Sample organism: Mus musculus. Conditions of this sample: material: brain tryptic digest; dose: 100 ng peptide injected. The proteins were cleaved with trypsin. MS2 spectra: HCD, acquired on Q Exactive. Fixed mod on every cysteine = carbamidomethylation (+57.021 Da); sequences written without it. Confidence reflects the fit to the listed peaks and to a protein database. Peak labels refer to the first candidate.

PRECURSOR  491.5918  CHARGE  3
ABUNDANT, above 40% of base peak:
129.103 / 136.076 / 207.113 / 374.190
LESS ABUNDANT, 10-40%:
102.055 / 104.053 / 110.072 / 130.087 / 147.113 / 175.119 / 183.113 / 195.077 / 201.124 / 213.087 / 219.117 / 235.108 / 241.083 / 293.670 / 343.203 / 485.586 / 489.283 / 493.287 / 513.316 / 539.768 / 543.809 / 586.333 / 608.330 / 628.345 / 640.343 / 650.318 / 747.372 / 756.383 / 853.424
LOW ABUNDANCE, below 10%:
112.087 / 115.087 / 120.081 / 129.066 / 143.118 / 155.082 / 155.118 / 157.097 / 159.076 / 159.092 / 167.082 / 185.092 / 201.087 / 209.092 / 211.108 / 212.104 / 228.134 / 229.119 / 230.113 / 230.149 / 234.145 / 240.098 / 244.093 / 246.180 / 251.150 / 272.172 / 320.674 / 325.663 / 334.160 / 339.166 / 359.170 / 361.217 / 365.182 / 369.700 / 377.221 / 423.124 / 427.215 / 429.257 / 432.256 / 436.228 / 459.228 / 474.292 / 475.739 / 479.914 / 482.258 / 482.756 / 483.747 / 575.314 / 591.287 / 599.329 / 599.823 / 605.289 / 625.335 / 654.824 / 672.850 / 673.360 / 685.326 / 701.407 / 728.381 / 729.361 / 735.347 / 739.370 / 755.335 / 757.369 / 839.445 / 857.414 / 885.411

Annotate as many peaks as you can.
147.113 is y_1 +K | 246.180 is y_2 +V | 377.221 is y_3 +M | 701.407 is y_6 +PVQ | 429.257 is y_7^2 +R | 493.287 is y_8^2 +Q | 543.809 is y_9^2 +T | 608.330 is y_10^2 +E | 672.850 is y_11^2 +E | 129.103 is y_1-H2O | 130.087 is y_1-NH3 | 599.329 is y_10-H2O^2 | 599.823 is y_10-NH3^2 | 240.098 is b_2-H2O | 241.083 is b_2-NH3 | 755.335 is b_6-NH3 | 475.739 is b_8-H2O^2 | 539.768 is b_9-H2O^2 | 605.289 is b_10-H2O^2 | 654.824 is b_11-H2O^2 | 230.113 is a_2 | 485.586 is precursor-H2O^3 | 102.055 is immonium E | 104.053 is immonium M | 112.087 is immonium R-NH3

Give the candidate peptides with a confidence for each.
QEETQRPVQMVK 99%

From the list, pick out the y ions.
y1, y2, y3, y6, y7, y8, y9, y10 and y11.

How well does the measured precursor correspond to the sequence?
The calculated m/z equals 491.5890; accordingly, the error equals +5.6 ppm.

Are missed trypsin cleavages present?
There are none.

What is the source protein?
EH domain-containing protein 3 (Ehd3, Q9QXY6), residues 399 to 410.